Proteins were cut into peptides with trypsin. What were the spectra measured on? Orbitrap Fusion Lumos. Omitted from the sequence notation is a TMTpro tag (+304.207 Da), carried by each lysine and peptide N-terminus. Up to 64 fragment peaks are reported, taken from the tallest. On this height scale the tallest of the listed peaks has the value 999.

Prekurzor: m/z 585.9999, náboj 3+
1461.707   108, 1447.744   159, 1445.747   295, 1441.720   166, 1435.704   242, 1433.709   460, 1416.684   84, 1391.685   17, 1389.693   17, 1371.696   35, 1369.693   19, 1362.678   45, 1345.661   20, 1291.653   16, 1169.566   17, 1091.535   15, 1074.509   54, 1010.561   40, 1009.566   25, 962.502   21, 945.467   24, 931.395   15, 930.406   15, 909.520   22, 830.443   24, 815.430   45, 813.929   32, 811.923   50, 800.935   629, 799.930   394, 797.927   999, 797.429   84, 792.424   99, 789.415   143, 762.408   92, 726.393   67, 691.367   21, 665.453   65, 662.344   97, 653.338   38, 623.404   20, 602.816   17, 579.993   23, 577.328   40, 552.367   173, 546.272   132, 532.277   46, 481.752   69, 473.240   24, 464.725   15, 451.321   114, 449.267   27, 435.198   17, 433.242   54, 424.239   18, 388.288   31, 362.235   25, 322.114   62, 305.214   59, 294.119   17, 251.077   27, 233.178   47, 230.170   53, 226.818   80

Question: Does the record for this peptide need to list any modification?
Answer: No modifications to list.

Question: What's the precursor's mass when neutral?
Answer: 1754.978 Da. Working: subtract the proton mass 1.00728 from the m/z, then multiply by 3.

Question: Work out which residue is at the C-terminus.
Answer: K, that is, lysine.

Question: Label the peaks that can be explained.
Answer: [(305.214, "tag ion"), (362.235, "b1"), (424.239, "b5++"), (449.267, "b2"), (451.321, "y1"), (473.240, "b6-NH3++"), (481.752, "b6++"), (546.272, "b7++"), (552.367, "y2"), (577.328, "b3"), (579.993, "p-H2O+++"), (602.816, "b8++"), (653.338, "b9++"), (665.453, "y3"), (691.367, "b4"), (830.443, "b5-NH3"), (909.520, "y5"), (945.467, "b6-NH3"), (962.502, "b6"), (1074.509, "b7-NH3"), (1091.535, "b7")]

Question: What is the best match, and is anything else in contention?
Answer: GSQNRDEITK
Assignment confidence: confident, 99%

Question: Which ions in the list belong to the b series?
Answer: b1, b2, b3, b4, b5, b6, b7, b8 and b9.

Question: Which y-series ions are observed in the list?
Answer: y1, y2, y3 and y5.

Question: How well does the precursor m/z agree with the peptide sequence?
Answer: Error in ppm: +0.4 (calculated m/z 585.9997).

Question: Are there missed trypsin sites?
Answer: Yes: after R5 (1 in all).